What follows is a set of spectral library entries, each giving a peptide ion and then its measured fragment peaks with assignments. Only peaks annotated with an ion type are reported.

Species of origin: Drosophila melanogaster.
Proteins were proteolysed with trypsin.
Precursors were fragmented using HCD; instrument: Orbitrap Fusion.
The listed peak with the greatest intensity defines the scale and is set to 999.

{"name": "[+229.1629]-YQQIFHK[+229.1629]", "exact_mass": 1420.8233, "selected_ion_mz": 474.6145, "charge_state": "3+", "mz_array": [120.081, 136.076, 230.170, 257.124, 257.140, 257.171, 285.134, 330.705, 359.249, 365.238, 376.276, 393.233, 493.297, 495.324, 513.335, 521.292, 621.356, 632.324, 649.351, 660.403, 734.440, 745.408, 762.435, 773.487, 881.509, 909.504], "intensity_array": [280, 29, 527, 15, 34, 339, 59, 41, 21, 79, 840, 392, 91, 35, 666, 754, 281, 49, 999, 350, 105, 18, 238, 43, 34, 73], "label": ["F immonium", "Y immonium", "tag ion", "int. QQ", "int. FH-CO", "y2++", "int. FH", "y3++", "y1-NH3+", "a1+", "y1+", "b1+", "a2+", "y2-H2O+", "y2+", "b2+", "a3+", "b3-NH3+", "b3+", "y3+", "a4+", "b4-NH3+", "b4+", "y4+", "a5+", "b5+"]}
Reliability: 99%

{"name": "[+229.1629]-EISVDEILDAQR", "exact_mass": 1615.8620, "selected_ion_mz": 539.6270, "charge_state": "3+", "mz_array": [158.092, 175.119, 187.071, 187.108, 200.103, 201.123, 215.103, 217.082, 229.118, 230.170, 245.077, 286.151, 303.177, 331.218, 357.188, 359.212, 374.214, 444.301, 472.215, 472.296, 489.241, 531.333, 541.318, 559.328, 585.298, 602.325, 630.402, 640.386, 658.397, 715.409, 755.413, 773.424, 826.441, 844.451, 874.471, 884.455, 902.466, 959.479, 987.555, 1015.550], "intensity_array": [49, 234, 22, 21, 51, 29, 44, 49, 58, 93, 193, 102, 58, 53, 50, 263, 700, 71, 63, 290, 761, 56, 259, 645, 49, 995, 87, 80, 255, 222, 22, 999, 35, 92, 183, 29, 955, 92, 27, 88], "label": ["y1-NH3+", "y1+", "int. DA", "int. SV", "int. AQ", "int. IS", "int. VD", "int. DE-CO", "int. LD", "tag ion", "int. DE", "y2-NH3+", "y2+", "a1+", "y3-NH3+", "b1+", "y3+", "a2+", "y4-NH3+", "b2+", "y4+", "a3+", "b3-H2O+", "b3+", "y5-NH3+", "y5+", "a4+", "b4-H2O+", "b4+", "y6+", "b5-H2O+", "b5+", "y7-H2O+", "y7+", "a6+", "b6-H2O+", "b6+", "y8+", "a7+", "b7+"]}
Reliability: 99%

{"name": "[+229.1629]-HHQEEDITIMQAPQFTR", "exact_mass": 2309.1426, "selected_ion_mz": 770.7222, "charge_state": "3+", "mz_array": [175.119, 187.144, 215.139, 226.119, 230.170, 252.648, 260.106, 266.125, 276.167, 316.677, 324.677, 331.144, 339.234, 367.229, 373.187, 381.198, 406.209, 423.235, 445.720, 474.236, 476.293, 494.228, 494.721, 502.179, 503.233, 504.288, 551.294, 559.776, 601.294, 610.299, 631.320, 632.348, 648.347, 702.356, 719.385, 761.391, 829.433, 830.416, 847.444, 890.434, 978.485, 1005.461, 1091.568, 1118.545, 1192.616, 1193.619, 1201.582], "intensity_array": [88, 54, 29, 126, 105, 40, 56, 30, 31, 199, 29, 26, 53, 280, 71, 210, 40, 47, 193, 25, 78, 92, 87, 27, 999, 316, 34, 78, 405, 52, 109, 107, 369, 32, 233, 60, 26, 62, 216, 39, 284, 172, 107, 26, 91, 94, 42], "label": ["y1+", "int. IT-CO", "int. IT", "int. PQ", "tag ion", "b2++", "int. MQ", "int. HQ", "y2+", "b3++", "y5++", "int. MQA", "a1+", "b1+", "int. PQF", "b4++", "y3-NH3+", "y3+", "b5++", "int. TIMQ", "a2+", "b6-H2O++", "b6-NH3++", "int. QEED", "b6++", "b2+", "y4+", "b7++", "b8-H2O++", "b8++", "y5-NH3+", "b3+", "y5+", "y6-NH3+", "y6+", "b4+", "y7-H2O+", "y7-NH3+", "y7+", "b5+", "y8+", "b6+", "y9+", "b7+", "y10+", "y10+ isotope", "b8-H2O+"]}
Reliability: 99%